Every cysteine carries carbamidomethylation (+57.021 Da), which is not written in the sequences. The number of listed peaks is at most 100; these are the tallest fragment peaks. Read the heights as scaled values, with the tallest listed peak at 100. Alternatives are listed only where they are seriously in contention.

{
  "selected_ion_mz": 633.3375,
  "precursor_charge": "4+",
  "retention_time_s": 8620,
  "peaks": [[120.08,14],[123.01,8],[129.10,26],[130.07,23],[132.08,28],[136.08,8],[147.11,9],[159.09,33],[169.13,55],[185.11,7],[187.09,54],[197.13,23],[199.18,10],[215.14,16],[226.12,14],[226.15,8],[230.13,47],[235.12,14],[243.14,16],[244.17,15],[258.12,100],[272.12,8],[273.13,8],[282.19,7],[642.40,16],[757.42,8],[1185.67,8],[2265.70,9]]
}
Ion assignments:
147.11  y1 +K
244.17  y2 +P
642.40  y6
757.42  y7 +D
258.12  b2 +AW
129.10  y1-H2O
226.15  y2-H2O
230.13  a2
272.12  int. VDG
159.09  imm W
Suggested sequence: AWVPVTDVPHCWLLVDGVNKPK (prob. 60%); none of these (prob. 40%)

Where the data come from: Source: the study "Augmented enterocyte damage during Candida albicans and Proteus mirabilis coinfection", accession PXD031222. The study's record names Candida albicans and Proteus mirabilis HI4320. Recorded for this sample: strain: HI4320; medium: KBM cell culture medium; treatment: none (unconditioned medium); time: 5 h. Digested with trypsin. The instrument in this experiment was Q Exactive HF.